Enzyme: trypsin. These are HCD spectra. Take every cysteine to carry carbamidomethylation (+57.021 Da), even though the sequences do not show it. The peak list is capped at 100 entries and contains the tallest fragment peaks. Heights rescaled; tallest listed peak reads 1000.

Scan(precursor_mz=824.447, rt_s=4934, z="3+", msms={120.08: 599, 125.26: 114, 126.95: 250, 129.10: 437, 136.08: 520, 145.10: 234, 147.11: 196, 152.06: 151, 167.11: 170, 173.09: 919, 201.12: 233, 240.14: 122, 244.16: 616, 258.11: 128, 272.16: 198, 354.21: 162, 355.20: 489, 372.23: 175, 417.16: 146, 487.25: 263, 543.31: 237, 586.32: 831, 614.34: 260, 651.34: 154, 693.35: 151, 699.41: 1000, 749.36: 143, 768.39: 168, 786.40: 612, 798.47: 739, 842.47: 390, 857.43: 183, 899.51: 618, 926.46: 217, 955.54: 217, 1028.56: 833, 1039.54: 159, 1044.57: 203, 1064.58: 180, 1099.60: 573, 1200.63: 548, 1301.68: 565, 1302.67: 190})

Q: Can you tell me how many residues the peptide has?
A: It contains 25 residues.

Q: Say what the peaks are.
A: y1 (147.11), y2 (244.16), y3 (372.23), y4 (487.25), y5 (586.32), y6 (699.41), y7 (798.47), y8 (899.51), y9 (1028.56), y10 (1099.60), y11 (1200.63), y12 (1301.68), y12^2+ (651.34), b2 (173.09), b3 (272.16), b9 (786.40), b10 (857.43), y1-18 (129.10), y3-18 (354.21), b4-18 (355.20), b9-18 (768.39), b11-18 (926.46), b12-18 (1039.54), a2 (145.10), internal-VT (201.12), internal-DAA (258.11)

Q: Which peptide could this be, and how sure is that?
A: TAVTDAAGVASLLTTAETVIVDQPK
Estimated probability: 99%

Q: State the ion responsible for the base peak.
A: The identity of the m/z 699.41 peak is y6: the last 6 residues (IVDQPK), charge 1+.